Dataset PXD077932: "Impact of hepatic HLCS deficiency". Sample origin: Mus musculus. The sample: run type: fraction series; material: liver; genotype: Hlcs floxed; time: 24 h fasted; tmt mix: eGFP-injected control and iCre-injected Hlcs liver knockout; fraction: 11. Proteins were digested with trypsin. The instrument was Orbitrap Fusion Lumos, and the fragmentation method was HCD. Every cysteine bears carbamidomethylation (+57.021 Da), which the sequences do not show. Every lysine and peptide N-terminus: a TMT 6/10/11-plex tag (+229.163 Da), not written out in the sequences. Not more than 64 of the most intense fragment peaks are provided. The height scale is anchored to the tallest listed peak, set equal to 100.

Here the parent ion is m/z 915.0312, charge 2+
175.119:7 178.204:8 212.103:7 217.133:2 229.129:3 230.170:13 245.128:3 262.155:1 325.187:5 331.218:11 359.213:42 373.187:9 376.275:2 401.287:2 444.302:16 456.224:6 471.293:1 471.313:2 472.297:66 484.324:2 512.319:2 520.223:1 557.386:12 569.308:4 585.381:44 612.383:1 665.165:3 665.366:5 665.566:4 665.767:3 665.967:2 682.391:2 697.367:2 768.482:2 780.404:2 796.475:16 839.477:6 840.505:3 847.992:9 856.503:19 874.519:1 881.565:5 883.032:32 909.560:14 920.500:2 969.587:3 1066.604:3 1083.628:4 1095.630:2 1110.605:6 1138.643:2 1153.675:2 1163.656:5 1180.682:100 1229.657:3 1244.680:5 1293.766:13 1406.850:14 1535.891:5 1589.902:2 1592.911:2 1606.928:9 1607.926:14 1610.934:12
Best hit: ELIPNIPFQM(+15.99)LLR - confident
Mods: oxidation on M10
Calculated monoisotopic mass: 1828.0484 Da
Fragment annotation: y10-CH4SO at 1180.682, b2 at 472.297, b3 at 585.381, b1 at 359.213, parent-CH4SO^2 at 883.032, y7-CH4SO at 856.503, a2 at 444.302, b5 at 796.475, y12-CH4SO at 1406.850, b6 at 909.560, y11-CH4SO at 1293.766, whole tag at 230.170, a3 at 557.386, a1 at 331.218, int(PFQ) at 373.187, y1 at 175.119, a6 at 881.565, y10 at 1244.680, int(IPN) at 325.187, int(PNIPF) at 569.308, y9-CH4SO at 1083.628, y8-CH4SO at 969.587, y3 at 401.287, y7 at 920.500, int(PNIPFQ) at 697.367, y4-CH4SO at 484.324, a5 at 768.482, b8 at 1153.675, int(PFQM(+15.99)) at 520.223, y5-CH4SO at 612.383